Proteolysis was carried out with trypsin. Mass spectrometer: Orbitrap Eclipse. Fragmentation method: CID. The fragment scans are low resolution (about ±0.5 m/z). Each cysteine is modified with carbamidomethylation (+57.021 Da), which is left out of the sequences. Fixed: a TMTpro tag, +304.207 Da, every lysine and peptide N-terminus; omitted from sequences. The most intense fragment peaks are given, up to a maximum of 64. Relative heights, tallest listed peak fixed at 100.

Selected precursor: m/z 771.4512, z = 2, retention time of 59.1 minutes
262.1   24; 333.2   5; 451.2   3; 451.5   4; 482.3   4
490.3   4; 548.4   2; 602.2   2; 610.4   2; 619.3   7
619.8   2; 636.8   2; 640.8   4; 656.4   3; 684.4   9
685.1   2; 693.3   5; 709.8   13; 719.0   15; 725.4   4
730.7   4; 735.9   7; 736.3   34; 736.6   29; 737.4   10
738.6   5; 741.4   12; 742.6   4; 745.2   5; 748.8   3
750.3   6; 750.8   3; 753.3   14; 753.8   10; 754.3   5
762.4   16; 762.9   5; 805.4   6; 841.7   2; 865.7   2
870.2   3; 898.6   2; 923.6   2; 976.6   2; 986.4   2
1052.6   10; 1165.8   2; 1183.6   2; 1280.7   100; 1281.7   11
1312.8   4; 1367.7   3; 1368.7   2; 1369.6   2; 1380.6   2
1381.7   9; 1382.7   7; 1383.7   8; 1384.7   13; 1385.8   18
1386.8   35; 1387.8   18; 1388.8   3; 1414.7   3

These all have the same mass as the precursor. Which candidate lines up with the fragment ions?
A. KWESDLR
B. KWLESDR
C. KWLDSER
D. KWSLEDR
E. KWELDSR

Option E, KWELDSR. How many b and y ions does each candidate match? 8 for A, 7 for B, 7 for C, 6 for D and 12 for E.

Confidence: 99%
Matched peaks:
262.1,y2
490.3,y4
619.3,y5
805.4,y6
923.6,b2
1052.6,b3
1165.8,b4
1280.7,b5
1367.7,b6
684.4,b6++
602.2,y5-NH3
762.4,precursor-H2O++
1281.7,b5 iso1
1368.7,b6 iso1